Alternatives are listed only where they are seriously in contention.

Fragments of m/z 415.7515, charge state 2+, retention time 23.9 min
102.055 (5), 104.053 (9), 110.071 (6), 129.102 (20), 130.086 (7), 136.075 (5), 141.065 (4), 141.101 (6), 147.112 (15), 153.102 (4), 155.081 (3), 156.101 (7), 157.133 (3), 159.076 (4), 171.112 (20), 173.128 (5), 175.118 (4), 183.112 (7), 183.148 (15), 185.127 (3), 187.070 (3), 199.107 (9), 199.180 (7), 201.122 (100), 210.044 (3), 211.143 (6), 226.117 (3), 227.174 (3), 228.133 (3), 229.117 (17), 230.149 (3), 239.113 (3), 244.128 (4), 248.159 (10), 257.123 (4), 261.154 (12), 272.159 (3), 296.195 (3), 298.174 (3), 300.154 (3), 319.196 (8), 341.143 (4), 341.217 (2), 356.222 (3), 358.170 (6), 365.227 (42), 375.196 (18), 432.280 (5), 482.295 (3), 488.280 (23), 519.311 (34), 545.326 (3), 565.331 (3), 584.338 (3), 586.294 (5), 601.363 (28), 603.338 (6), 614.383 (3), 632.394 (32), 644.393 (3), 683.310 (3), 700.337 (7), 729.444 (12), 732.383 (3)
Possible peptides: {"TPLSLATK": "99%"}
Mods: none | Formula: C37H67N9O12 | Calculated monoisotopic mass: 829.4909 Da | Error: -3.0 ppm | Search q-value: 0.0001 | Neutral mass: 829.488 Da | Specificity: one end was not made by the enzyme | Residues the ladder does not order: none
Marked peaks: y1-H2O (129.102), y1-NH3 (130.086), y1 (147.112), a2 (171.112), b2 (199.107), y2-H2O (230.149), y2 (248.159), int SLA (272.159), int PLS (298.174), y3 (319.196), y7-H2O++ (356.222), y7++ (365.227), y4 (432.280), int PLSLA (482.295), y5 (519.311), b6-H2O (565.331), y6-H2O (614.383), y6 (632.394), y7 (729.444)

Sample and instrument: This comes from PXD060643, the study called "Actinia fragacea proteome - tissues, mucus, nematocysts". The sample analysed here came from Actinia fragacea. Recorded for this sample: extract: SDT buffer protein extract, trypsin digest. The sample was digested using trypsin. The instrument was Q Exactive HF, and the fragmentation method was HCD.